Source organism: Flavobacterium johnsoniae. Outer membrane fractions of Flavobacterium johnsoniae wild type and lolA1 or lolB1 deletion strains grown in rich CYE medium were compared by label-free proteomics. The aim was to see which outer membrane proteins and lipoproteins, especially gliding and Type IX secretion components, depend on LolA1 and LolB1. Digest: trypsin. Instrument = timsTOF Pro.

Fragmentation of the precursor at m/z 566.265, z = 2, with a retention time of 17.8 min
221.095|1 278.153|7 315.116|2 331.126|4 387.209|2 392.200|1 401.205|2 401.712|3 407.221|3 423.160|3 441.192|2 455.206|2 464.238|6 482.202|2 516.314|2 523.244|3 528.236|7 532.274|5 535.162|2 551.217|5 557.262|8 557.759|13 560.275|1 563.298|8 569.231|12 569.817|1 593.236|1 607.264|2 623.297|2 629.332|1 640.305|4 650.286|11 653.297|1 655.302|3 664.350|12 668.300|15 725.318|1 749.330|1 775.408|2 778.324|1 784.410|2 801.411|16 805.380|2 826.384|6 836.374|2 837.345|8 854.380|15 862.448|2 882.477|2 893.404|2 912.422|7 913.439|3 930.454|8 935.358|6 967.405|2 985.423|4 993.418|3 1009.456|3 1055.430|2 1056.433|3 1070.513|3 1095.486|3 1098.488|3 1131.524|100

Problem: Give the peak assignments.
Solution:
y2: 278.153
y3: 464.238
y4: 563.298
y5: 664.350
y6: 801.411
y6++: 401.205
y7: 930.454
b3: 331.126
b5: 569.231
b6: 668.300
b7: 854.380
b8: 985.423
y6-H2O++: 392.200
y7-NH3: 913.439
b5-H2O: 551.217
b6-H2O: 650.286
b7-H2O: 836.374
b7-NH3: 837.345
b8-H2O: 967.405
a6: 640.305
a7: 826.384
p-H2O++: 557.262
p-NH3++: 557.759
p: 1131.524
int. NEHT: 482.202

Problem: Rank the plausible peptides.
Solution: {"SNEHTVWMK": "firm, 99%"}

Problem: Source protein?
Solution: DUF3347 domain-containing protein (SAMN05444388_103170, A0A1M5KQ10), residues 84 to 92.

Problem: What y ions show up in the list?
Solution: y2, y3, y4, y5, y6 and y7.